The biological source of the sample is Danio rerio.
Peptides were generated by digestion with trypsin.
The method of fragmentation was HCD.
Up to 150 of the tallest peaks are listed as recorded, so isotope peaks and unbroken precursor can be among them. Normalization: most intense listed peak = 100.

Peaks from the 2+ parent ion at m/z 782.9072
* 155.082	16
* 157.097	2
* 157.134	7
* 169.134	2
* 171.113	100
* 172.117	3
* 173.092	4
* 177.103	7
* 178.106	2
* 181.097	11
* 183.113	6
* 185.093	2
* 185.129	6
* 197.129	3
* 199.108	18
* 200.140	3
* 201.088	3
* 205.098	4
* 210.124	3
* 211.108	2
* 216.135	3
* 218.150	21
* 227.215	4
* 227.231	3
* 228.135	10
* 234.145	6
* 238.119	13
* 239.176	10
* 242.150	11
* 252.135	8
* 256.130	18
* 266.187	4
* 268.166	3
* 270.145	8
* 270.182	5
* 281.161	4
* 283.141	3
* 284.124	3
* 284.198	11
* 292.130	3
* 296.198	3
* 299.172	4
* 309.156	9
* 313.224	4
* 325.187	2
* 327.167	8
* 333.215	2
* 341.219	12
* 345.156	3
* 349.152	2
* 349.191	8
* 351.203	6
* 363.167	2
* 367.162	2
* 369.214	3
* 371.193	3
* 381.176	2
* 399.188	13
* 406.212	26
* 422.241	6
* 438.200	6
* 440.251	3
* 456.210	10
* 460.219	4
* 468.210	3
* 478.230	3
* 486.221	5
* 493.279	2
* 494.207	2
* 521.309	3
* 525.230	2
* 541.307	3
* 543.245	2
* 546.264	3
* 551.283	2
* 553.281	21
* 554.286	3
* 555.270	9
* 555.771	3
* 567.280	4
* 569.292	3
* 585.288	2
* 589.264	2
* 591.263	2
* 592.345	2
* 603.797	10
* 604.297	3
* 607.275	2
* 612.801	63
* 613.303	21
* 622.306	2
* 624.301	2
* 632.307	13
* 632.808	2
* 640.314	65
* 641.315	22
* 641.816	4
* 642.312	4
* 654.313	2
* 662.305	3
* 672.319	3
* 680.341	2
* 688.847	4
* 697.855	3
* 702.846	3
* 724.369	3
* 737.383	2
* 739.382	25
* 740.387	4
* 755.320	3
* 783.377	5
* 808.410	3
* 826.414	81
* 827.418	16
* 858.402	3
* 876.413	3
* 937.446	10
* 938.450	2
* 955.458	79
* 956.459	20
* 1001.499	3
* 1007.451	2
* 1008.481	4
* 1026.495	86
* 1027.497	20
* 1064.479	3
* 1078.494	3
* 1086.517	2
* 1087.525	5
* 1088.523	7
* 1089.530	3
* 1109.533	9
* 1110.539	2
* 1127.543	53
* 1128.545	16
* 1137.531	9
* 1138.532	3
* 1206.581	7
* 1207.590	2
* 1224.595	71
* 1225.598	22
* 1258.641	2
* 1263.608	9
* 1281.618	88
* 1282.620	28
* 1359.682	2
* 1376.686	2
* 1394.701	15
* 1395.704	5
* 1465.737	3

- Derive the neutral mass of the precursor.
  A neutral mass of 1563.800 Da follows from (m/z − 1.00728) × 2.

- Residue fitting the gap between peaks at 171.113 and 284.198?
  The two peaks differ by 113.085; this matches leucine or isoleucine (L/I), residue mass 113.084.

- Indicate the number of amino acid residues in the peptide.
  It has 16 residues.

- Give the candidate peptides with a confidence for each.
  1) VALGPTAESVSFGMAK [99%]

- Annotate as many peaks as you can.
  y2 (218.150), y3 (349.191), y4 (406.212), y5 (553.281), y6 (640.314), y7 (739.382), y8 (826.414), y9 (955.458), y9²⁺ (478.230), y10 (1026.495), y11 (1127.543), y12 (1224.595), y12²⁺ (612.801), y13 (1281.618), y14 (1394.701), y14²⁺ (697.855), y15 (1465.737), b2 (171.113), b3 (284.198), b4 (341.219), y2-H2O (200.140), y6-H2O (622.306), y9-H2O (937.446), y10-H2O (1008.481), y11-H2O (1109.533), y11-H2O²⁺ (555.270), y12-H2O (1206.581), y12-H2O²⁺ (603.797), y13-H2O (1263.608), y13-H2O²⁺ (632.307), y14-H2O (1376.686), y14-H2O²⁺ (688.847), y15-H2O²⁺ (724.369), b3-H2O (266.187), b6-H2O (521.309), b7-H2O (592.345), a4 (313.224), int GP (155.082), int AL-CO (157.134), int TA (173.092), int FG-CO (177.103), int PT-H2O (181.097), int AL (185.129), int PT (199.108), int AE (201.088), int FG (205.098), int GPT-H2O (238.119), int ALG (242.150), int PTA-H2O (252.135), int GPT (256.130), int LGP (268.166), int PTA (270.145), int SFG (292.130), int GPTA (327.167), int LGPT (369.214), int PTAE (399.188), int PTAES (486.221), int PTAESV (585.288), b2+i (172.117), int FG-CO+i (178.106), y5+i (554.286), y11-H2O²⁺+i (555.771), y12-H2O²⁺+i (604.297), y12²⁺+i (613.303), y13-H2O²⁺+i (632.808), y6+i (641.315), y6+2i (642.312), y7+i (740.387), y8+i (827.418), y9-H2O+i (938.450), y9+i (956.459), y10+i (1027.497), y11-H2O+i (1110.539), y11+i (1128.545), y12-H2O+i (1207.590), y12+i (1225.598), y13+i (1282.620), y14+i (1395.704)

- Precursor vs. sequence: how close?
  With a calculated m/z of 782.9056, the error comes to +2.0 ppm.

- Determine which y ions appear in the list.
  y2, y3, y4, y5, y6, y7, y8, y9, y10, y11, y12, y13, y14 and y15.